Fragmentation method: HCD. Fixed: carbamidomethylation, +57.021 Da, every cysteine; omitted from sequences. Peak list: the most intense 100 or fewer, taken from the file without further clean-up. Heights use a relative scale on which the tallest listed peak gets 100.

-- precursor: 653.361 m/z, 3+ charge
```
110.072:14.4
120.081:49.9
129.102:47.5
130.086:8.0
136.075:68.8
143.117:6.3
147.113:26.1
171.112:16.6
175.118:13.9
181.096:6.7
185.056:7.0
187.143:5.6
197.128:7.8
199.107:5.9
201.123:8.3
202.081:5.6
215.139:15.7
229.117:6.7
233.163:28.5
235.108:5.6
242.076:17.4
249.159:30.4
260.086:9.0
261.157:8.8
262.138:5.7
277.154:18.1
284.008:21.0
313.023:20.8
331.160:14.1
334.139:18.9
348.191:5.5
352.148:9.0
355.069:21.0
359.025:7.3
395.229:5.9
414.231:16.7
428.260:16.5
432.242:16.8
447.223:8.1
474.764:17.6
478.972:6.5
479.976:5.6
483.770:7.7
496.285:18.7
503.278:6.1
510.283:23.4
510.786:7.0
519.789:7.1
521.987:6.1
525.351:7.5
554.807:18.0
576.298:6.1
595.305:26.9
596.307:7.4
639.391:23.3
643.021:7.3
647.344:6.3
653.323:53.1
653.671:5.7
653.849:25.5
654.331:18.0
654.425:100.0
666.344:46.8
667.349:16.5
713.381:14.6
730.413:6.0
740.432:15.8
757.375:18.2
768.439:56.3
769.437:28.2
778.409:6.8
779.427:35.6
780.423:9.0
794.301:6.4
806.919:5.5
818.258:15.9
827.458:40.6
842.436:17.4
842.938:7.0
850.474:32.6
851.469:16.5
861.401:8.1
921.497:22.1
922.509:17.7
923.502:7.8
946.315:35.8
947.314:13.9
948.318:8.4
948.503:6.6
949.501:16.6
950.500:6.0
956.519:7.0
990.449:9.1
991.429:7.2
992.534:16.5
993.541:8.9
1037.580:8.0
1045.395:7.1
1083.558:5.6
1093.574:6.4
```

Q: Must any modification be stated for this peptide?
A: Yes. To report: carbamylation on the N-terminus.

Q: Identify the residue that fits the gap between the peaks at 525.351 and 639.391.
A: That is a gap of 114.040, so it matches asparagine (N) (residue mass 114.043).

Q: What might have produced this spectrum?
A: {"[Carbamyl]-LRVINEPTAAALAYGLDK": 0.99}

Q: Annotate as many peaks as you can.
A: imm(Y) = 136.075, b6 = 768.439, a1 = 129.102, y6 = 666.344, y7 = 779.427, y8 = 850.474, b6+i = 769.437, y5 = 595.305, y1 = 147.113, b9-H2O^2 = 510.283, b5 = 639.391, y9 = 921.497, b10^2 = 554.807, b8-H2O^2 = 474.764, y4 = 432.242, y4-H2O = 414.231, internal GL = 171.112, b8-NH3 = 949.501, y10 = 992.534, y6+i = 667.349, y10+i = 993.541, internal LD-CO = 201.123, y1-NH3 = 130.086, b9 = 1037.580, b8^2 = 483.770, b4 = 525.351, y5+i = 596.307, b9-H2O^2+i = 510.786, internal PT-H2O = 181.096, internal LD = 229.117, y11 = 1093.574, internal GL-CO = 143.117, precursor-H2O^3 = 647.344, b8-NH3+i = 950.500, internal PT = 199.107, y2 = 262.138, internal AY = 235.108, internal LAY = 348.191

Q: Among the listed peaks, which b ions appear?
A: b4, b5, b6, b8, b9 and b10.

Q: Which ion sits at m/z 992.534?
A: The signal at m/z 992.534 is annotated y10: the last 10 residues (AAALAYGLDK), charge 1+.

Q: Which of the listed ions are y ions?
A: y1, y2, y4, y5, y6, y7, y8, y9, y10 and y11.